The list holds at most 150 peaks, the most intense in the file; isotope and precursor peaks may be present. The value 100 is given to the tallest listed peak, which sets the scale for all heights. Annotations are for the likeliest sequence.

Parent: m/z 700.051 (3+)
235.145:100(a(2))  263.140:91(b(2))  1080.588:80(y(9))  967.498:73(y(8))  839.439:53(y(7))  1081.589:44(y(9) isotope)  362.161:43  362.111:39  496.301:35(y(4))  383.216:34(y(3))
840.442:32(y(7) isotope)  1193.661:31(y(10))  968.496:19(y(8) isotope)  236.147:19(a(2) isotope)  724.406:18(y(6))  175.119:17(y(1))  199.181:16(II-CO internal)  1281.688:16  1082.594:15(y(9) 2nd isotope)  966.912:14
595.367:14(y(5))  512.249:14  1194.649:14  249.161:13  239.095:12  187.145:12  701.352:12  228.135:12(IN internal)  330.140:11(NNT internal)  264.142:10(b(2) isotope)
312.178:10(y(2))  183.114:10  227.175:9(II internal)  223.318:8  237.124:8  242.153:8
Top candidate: VYIINNTSILQDEVLAHR
Certainty: 99%
Elemental formula: C93H152N26O29; Protein: DNA-directed RNA polymerases I and III subunit rpac1 (polr1c, Q54SN4); Observed mass: 2097.131 Da; Stretches of unproven order: V1-Y2, I3-S8

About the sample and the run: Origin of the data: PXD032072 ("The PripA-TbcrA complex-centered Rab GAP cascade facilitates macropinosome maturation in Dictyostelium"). The sample was sourced from Dictyostelium discoideum. Digested with trypsin. Spectra from Q Exactive, fragmentation method HCD.